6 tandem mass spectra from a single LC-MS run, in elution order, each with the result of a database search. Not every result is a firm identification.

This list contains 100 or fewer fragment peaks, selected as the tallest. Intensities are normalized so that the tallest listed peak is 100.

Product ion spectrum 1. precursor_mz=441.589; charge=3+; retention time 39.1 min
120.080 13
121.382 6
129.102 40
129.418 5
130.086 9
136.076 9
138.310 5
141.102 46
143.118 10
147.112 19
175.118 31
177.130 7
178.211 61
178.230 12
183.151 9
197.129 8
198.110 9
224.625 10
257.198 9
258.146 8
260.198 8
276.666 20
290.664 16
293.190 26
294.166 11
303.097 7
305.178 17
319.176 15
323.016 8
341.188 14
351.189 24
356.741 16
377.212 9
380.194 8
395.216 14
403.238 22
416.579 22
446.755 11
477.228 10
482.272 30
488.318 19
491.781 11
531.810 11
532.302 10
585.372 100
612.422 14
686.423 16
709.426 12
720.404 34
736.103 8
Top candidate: K(gg)VASHTPSLLR - 90%
PTMs: a diglycine remnant of ubiquitin on K1
Matched intensity: 35%
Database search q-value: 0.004
Protein: BH3-interacting domain death agonist (BID, P55957)
Fragment ions: [(175.118, "y1+"), (258.146, "internal-VAS"), (293.190, "y5++"), (319.176, "b5++"), (403.238, "y7-H2O++"), (446.755, "y8-H2O++"), (482.272, "b4-H2O+"), (488.318, "y4+"), (531.810, "y10-H2O++"), (532.302, "y10-NH3++"), (585.372, "y5+"), (686.423, "y6+")]

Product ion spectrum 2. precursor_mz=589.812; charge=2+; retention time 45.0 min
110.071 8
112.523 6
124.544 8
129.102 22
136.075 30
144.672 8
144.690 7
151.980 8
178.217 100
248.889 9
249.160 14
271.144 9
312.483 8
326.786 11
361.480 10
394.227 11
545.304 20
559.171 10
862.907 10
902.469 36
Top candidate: YLDK(gg)ELAGR - 90%
PTMs: a diglycine remnant of ubiquitin on K4
Matched intensity: 32%
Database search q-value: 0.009
Protein: Golgi-associated PDZ and coiled-coil motif-containing protein (GOPC, Q9HD26)
Fragment ions: [(136.075, "imm Y"), (249.160, "a2+"), (394.227, "y6++"), (545.304, "y5+"), (902.469, "y7+")]

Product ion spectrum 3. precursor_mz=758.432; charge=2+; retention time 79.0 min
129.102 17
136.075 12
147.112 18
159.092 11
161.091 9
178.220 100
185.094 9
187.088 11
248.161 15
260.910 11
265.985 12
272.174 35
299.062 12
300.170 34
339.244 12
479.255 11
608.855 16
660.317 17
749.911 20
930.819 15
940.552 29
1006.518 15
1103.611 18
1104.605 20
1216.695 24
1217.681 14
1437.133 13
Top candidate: WLLYHELVLTTK - 90%
PTMs: none
Matched intensity: 51%
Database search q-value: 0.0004
Protein: Pre-mRNA-splicing factor ATP-dependent RNA helicase DHX16 (DHX16, O60231)
Fragment ions: [(129.102, "y1-H2O+"), (136.075, "imm Y"), (147.112, "y1+"), (159.092, "imm W"), (248.161, "y2+"), (272.174, "a2+"), (300.170, "b2+"), (608.855, "y10++"), (749.911, "p-NH3++"), (940.552, "y8+"), (1103.611, "y9+"), (1104.605, "y9+ iso1"), (1216.695, "y10+")]

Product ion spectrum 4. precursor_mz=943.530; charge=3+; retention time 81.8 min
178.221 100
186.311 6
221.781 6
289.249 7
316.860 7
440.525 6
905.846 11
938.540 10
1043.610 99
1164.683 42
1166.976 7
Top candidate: GDTNIK(gg)PILQVINIRPITTGNSPPR - 60%
Fragment ions: [(938.540, "y17++"), (1043.610, "y19++"), (1164.683, "y20++")]

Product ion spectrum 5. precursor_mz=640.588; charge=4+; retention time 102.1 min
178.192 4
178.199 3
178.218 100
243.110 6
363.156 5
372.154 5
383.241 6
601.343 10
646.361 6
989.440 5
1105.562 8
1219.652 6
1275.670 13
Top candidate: VDMDK(gg)LLGGQIGLEDFIFAHVK - 60%
Fragment ions: [(243.110, "internal-GGQ"), (383.241, "y3+"), (601.343, "y5+"), (1105.562, "y9+"), (1275.670, "y11+")]

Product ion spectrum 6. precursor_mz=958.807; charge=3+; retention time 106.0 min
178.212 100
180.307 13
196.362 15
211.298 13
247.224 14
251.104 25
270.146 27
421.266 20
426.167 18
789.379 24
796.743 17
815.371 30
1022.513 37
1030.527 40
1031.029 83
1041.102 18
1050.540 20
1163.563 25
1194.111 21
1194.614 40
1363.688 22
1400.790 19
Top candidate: DYFFK(gg)PPINQFSLNFLDQELER - 60%
Fragment ions: [(251.104, "a2+"), (426.167, "b3+"), (789.379, "y6+"), (815.371, "b5+"), (1030.527, "y17++"), (1031.029, "y17++ iso1"), (1163.563, "y9+"), (1363.688, "y11+")]

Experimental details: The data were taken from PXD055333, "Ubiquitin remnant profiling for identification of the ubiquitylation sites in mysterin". Species sampled: Homo sapiens. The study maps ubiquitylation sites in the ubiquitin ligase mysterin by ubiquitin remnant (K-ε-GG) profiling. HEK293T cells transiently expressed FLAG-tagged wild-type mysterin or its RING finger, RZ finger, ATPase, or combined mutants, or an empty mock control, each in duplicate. Experimental condition: strain: HEK293T; material: cells; genotype: mysterin RING finger mutant (H4014N) overexpression; extract: K-ε-GG ubiquitin remnant peptide enrichment. The proteins were cleaved with trypsin. These are HCD spectra acquired on Orbitrap Fusion Lumos.